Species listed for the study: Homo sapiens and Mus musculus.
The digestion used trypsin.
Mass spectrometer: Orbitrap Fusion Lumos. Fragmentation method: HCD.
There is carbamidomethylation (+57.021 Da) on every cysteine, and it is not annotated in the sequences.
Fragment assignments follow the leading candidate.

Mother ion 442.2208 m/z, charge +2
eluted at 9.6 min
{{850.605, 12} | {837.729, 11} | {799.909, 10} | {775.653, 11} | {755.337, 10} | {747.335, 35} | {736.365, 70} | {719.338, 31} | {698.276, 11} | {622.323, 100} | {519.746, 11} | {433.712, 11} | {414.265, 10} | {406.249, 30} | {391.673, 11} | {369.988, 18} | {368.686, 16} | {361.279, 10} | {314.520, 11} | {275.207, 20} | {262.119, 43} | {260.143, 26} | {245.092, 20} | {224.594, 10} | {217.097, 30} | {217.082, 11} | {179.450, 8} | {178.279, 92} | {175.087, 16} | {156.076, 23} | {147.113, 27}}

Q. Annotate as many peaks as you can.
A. 147.113 = y(1); 217.082 = internal SE; 245.092 = b(2)-NH3; 260.143 = internal MK; 262.119 = b(2); 275.207 = y(2); 368.686 = y(6)++; 406.249 = y(3); 433.712 = prec-NH3++; 622.323 = y(5); 719.338 = y(6)-NH3; 736.365 = y(6)

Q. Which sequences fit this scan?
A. FNSEMKK (99%)

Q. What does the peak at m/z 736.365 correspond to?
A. The ion y(6) gives the peak at m/z 736.365; it corresponds to the last 6 residues (NSEMKK), charge 1+.

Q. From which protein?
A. DNA-directed RNA polymerase III subunit RPC2 (POLR3B, Q9NW08, Homo sapiens), residues 380 to 386; it is shared, with other genes numbering 1.

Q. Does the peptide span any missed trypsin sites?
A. 1, after K6.